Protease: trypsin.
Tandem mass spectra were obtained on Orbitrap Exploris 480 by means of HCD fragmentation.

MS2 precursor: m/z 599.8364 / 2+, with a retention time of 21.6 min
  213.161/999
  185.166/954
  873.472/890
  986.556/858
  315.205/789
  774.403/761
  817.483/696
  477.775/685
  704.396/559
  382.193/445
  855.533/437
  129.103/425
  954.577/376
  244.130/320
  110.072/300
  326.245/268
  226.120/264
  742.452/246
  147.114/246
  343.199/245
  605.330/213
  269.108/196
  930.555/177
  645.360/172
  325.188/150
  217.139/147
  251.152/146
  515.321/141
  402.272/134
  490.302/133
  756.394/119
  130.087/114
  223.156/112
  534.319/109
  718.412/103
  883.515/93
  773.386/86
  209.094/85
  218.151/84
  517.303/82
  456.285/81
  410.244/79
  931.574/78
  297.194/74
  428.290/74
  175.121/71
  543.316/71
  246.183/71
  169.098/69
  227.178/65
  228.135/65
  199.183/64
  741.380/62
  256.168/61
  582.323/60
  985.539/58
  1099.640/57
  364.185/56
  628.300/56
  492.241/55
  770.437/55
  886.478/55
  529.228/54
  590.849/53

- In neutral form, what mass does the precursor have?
  Using (m/z − 1.00728) × 2, the mass is 1197.658 Da.

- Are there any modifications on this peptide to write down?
  No, none.

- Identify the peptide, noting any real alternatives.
    MIHLVDTTLR [99%]

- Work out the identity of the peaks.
  y1 = 175.121, y4 = 490.302, y5 = 605.330, y6 = 704.396, y7 = 817.483, y8++ = 477.775, y9++ = 534.319, b3 = 382.193, b3-H2O = 364.185, a2 = 217.139, immonium H = 110.072
Likely co-fragmented peptide: VLLVEQDGVVK (2+), giving y1 = 147.114, b2 = 213.161, y2 = 246.183, b3 = 326.245, y4 = 402.272, y5 = 517.303, y6 = 645.360, y7 = 774.403, y8 = 873.472, y9 = 986.556, y10 = 1099.640